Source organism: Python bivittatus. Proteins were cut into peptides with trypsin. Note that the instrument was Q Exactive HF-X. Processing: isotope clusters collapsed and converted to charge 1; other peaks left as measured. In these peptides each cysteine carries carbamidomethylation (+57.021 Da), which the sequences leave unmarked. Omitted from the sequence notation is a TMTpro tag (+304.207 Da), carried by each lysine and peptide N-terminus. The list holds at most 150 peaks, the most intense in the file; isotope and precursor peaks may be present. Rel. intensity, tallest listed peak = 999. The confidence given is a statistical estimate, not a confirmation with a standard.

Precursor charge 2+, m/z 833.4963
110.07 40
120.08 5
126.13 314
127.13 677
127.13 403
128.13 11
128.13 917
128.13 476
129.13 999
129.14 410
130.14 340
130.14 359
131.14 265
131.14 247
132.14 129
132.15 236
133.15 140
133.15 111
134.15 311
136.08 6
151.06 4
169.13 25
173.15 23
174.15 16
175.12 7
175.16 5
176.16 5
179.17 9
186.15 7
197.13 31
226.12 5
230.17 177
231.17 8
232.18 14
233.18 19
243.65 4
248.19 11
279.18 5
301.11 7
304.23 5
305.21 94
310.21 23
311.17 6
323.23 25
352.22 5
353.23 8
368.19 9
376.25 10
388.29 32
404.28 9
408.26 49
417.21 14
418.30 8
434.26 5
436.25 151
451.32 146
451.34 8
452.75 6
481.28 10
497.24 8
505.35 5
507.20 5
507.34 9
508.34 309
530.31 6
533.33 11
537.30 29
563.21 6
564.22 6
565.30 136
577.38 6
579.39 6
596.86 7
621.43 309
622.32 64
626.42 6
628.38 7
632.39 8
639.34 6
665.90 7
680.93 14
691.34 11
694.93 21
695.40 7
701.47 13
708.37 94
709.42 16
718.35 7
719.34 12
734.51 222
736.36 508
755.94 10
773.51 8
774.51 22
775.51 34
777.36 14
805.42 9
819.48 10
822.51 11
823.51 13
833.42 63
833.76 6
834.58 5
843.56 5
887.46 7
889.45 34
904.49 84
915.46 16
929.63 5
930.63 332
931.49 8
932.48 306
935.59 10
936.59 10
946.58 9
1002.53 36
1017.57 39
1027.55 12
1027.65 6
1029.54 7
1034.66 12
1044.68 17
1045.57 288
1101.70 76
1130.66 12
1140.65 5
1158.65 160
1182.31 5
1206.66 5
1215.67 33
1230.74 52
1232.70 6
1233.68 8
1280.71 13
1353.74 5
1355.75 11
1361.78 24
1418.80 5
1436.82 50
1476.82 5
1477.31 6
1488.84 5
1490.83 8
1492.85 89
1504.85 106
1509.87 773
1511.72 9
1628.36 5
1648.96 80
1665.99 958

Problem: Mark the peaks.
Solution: reporter ion at 126.13, reporter ion at 127.13, reporter ion at 127.13, reporter ion at 128.13, reporter ion at 128.13, reporter ion at 128.13, reporter ion at 129.13, reporter ion at 129.14, reporter ion at 130.14, reporter ion at 130.14, reporter ion at 131.14, reporter ion at 131.14, reporter ion at 132.14, reporter ion at 132.15, reporter ion at 133.15, reporter ion at 133.15, reporter ion at 134.15, int. PV-CO at 169.13, int. PV at 197.13, int. EGN at 301.11, whole tag at 305.21, int. PVI at 310.21, int. NPV at 311.17, int. GNPV at 368.19, a1 at 408.26, b1 at 436.25, y1 at 451.32, y2 at 508.34, a2 at 537.30, b2 at 565.30, y3 at 621.43, b3 at 622.32, a4 at 708.37, b4-H2O at 718.35, b4-NH3 at 719.34, y4 at 734.51, b4 at 736.36, a6 at 904.49, b6-NH3 at 915.46, y6 at 930.63, b6 at 932.48, a7 at 1017.57, b7-H2O at 1027.55, y7-NH3 at 1027.65, y7 at 1044.68, b7 at 1045.57, y8 at 1101.70, a8 at 1130.66, b8-H2O at 1140.65, b8 at 1158.65, b9 at 1215.67, y9 at 1230.74, prec at 1665.99

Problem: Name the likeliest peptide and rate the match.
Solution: MEGNPVILGK - 0.99

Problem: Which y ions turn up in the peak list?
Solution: y1, y2, y3, y4, y6, y7, y8 and y9.

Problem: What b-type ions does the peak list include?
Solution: b1, b2, b3, b4, b6, b7, b8 and b9.

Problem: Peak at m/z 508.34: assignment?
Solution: Peak at m/z 508.34, assigned y2: the last 2 residues (GK), charge 1+.

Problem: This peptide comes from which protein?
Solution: Mimecan (OGN, A0A9F2N9E9), residues 272 to 281.